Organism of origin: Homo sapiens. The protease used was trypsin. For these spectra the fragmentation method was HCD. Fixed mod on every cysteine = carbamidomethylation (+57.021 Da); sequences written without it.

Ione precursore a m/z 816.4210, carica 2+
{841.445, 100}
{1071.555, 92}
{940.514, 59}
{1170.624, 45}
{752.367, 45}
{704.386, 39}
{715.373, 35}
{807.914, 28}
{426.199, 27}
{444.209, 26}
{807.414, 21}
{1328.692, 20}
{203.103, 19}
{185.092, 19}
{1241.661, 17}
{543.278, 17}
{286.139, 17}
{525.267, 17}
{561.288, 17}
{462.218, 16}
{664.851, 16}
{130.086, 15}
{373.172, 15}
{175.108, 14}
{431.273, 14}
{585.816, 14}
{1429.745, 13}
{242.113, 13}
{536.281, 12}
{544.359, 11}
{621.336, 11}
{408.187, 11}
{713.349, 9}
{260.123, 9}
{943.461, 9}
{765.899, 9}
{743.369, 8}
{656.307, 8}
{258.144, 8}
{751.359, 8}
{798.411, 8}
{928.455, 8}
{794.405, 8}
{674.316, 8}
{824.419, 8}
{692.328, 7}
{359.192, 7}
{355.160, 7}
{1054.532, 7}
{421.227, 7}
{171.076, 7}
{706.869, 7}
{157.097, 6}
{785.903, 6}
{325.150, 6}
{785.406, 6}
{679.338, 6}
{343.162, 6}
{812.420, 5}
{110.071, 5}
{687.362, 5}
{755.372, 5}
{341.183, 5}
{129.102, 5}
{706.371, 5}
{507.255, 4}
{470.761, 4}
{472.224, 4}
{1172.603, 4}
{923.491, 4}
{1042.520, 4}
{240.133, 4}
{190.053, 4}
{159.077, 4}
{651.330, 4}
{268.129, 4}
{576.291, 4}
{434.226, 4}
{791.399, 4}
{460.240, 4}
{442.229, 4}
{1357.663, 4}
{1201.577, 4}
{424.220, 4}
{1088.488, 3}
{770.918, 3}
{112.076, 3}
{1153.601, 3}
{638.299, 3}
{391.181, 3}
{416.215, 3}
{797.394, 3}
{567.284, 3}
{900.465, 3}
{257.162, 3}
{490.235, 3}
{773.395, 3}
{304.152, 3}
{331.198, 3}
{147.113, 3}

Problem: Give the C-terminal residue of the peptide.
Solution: Lysine (K).

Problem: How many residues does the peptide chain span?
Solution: Length: 14 residues.

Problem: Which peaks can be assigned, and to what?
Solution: y1 at 147.113 | y3 at 431.273 | y4 at 544.359 | y5 at 704.386 | y6 at 841.445 | y7 at 940.514 | y7++ at 470.761 | y8 at 1071.555 | y8++ at 536.281 | y9 at 1170.624 | y9++ at 585.816 | y10 at 1241.661 | y10++ at 621.336 | y11 at 1328.692 | y11++ at 664.851 | y12 at 1429.745 | y12++ at 715.373 | y13++ at 765.899 | b2 at 203.103 | b3 at 304.152 | b4 at 391.181 | b5 at 462.218 | b6 at 561.288 | b7 at 692.328 | b8 at 791.399 | b9 at 928.455 | b10 at 1088.488 | b11 at 1201.577 | b12 at 1357.663 | b12++ at 679.338 | b13++ at 743.369 | y1-H2O at 129.102 | y1-NH3 at 130.086 | y2-H2O at 257.162 | y2-NH3 at 258.144 | y5-NH3 at 687.362 | y6-NH3 at 824.419 | y7-NH3 at 923.491 | y8-NH3 at 1054.532 | y9-NH3 at 1153.601 | y12-H2O++ at 706.371 | b2-H2O at 185.092 | b3-H2O at 286.139 | b4-H2O at 373.172 | b5-H2O at 444.209 | b6-H2O at 543.278 | b7-H2O at 674.316 | a2 at 175.108 | a5 at 434.226 | a9 at 900.465 | parent-H2O++ at 807.414 | parent-NH3++ at 807.914 | SA internal at 159.077 | TSA-H2O internal at 242.113 | TSA internal at 260.123 | TSAV internal at 359.192 | HCLR internal at 567.284 | immonium H at 110.071 | y12-H2O++ isotope at 706.869

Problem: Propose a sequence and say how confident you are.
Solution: TTTSAVMVHCLRQK
Chance of being right: 99%

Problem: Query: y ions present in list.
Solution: y1, y3, y4, y5, y6, y7, y8, y9, y10, y11, y12 and y13.

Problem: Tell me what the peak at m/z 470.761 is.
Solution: At m/z 470.761: y7++, corresponding to the last 7 residues (VHCLRQK), charge 2+.

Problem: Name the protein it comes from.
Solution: Liver carboxylesterase 1 (CES1, P23141), residues 276 to 289.